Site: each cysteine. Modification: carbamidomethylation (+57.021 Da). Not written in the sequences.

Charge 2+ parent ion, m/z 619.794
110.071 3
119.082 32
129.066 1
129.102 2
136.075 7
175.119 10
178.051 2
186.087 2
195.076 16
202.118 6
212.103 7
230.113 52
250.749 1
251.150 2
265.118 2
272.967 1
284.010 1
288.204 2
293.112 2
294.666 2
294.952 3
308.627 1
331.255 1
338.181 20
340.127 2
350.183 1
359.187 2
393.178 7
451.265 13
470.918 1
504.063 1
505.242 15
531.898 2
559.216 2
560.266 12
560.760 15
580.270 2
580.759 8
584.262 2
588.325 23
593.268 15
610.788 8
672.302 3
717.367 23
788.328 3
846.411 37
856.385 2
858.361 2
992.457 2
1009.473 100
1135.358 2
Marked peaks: 175.119 y1 +R | 338.181 y2 +Y | 451.265 y3 +I | 588.325 y4 +H | 294.666 y4^2 | 717.367 y5 +E | 359.187 y5^2 | 846.411 y6 +E | 1009.473 y7 +Y | 505.242 y7^2 | 230.113 b2 +TQ | 393.178 b3 +Y | 788.328 b6 +EEH | 350.183 y5-H2O^2 | 992.457 y7-NH3 | 560.266 y8-H2O^2 | 560.760 y8-NH3^2 | 212.103 b2-H2O | 202.118 a2 | 610.788 precursor-H2O^2 | 251.150 int(HI) | 265.118 int(YE-CO) | 293.112 int(YE) | 559.216 int(YEEH) | 110.071 immonium H | 136.075 immonium Y
Possible peptides:
1. TQYEEHIYR, probability 99%
Mods: none
Matched intensity: 77%
Bonds covered: 7 of 8
Protein's organism: Homo sapiens
Neutral mass: 1237.573 Da

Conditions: This one is from Homo sapiens. The proteins underwent trypsin digestion. Ion dissociation was performed by HCD.